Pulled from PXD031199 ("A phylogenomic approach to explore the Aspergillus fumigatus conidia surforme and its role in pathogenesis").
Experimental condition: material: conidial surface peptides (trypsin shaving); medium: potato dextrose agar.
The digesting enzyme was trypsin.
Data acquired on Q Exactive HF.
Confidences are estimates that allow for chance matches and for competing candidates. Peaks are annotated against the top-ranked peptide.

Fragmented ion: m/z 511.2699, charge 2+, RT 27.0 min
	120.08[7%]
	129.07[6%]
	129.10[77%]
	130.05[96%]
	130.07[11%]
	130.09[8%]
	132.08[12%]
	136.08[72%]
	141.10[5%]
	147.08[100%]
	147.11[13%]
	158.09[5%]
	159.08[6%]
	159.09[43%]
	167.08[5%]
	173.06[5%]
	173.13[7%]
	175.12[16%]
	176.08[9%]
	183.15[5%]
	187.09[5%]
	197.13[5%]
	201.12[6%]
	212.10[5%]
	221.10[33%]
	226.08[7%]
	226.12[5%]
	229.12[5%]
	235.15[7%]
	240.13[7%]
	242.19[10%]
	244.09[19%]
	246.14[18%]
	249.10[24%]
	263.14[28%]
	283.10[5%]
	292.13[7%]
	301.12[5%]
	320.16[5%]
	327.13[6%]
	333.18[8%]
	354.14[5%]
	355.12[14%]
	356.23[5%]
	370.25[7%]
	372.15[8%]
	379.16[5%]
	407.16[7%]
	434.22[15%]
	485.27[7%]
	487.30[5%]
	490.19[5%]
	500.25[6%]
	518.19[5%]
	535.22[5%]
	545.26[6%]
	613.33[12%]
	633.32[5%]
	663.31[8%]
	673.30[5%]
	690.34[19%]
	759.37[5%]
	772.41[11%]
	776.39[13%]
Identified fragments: y1 = 147.08, y2 = 246.14, b2 = 242.19, b3 = 370.25, b4 = 485.27, b6 = 613.33, b7 = 776.39, y1-H2O = 129.07, y1-NH3 = 130.05, y2-NH3 = 229.12, b5-NH3^2+ = 263.14, b7-NH3 = 759.37, internal-DG = 173.06, internal-QD = 244.09, internal-GAY = 292.13, internal-QDG = 301.12, internal-QDGA = 372.15, internal-DGAY = 407.16, immonium Y = 136.08
Candidates:
1) LKQDGAYVQ: 0.98
Mods: none | Molecular formula: C45H72N12O15 | Error: +1.2 ppm | Matched intensity: 47% | Bond coverage: 6 of 8 | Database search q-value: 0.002 | Termini: one end was not made by the enzyme